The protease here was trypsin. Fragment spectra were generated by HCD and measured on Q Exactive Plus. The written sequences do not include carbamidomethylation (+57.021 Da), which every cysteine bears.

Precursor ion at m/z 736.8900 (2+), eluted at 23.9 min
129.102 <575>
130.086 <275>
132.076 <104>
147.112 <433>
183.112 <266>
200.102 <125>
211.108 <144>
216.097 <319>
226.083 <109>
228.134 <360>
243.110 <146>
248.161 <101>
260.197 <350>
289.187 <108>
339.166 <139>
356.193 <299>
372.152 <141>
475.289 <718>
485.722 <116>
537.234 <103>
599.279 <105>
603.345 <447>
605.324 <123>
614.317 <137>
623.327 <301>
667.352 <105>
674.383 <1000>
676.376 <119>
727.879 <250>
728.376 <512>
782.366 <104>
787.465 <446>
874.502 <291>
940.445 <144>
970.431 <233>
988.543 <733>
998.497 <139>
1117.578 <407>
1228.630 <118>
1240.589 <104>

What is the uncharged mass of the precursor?
That works out to 1471.765 Da: (m/z − 1.00728) × 2.

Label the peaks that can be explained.
ion	m/z
y1-H2O+	129.102
y1-NH3+	130.086
y1+	147.112
internal AQ	200.102
b2-NH3+	211.108
internal QS	216.097
b2+	228.134
internal NQ	243.110
y2+	260.197
b3-NH3+	339.166
b3+	356.193
internal NQE	372.152
y4+	475.289
b5+	599.279
y5+	603.345
y11-H2O++	614.317
y11++	623.327
y6+	674.383
parent-H2O++	727.879
parent-NH3++	728.376
b7-NH3+	782.366
y7+	787.465
y8+	874.502
y9+	988.543
b9+	998.497
y10+	1117.578
y11-NH3+	1228.630

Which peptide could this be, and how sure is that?
LNQENSLAQSQLK [99%]
Further peaks fit a co-eluting peptide: RLPNADGTDNSVM[+15.9949]M[+15.9949]ATSQAAK [z=3] - y3+ 289.187, y6+ 605.324, b6+ 667.352, b9+ 940.445, y9+ 970.431, b12+ 1240.589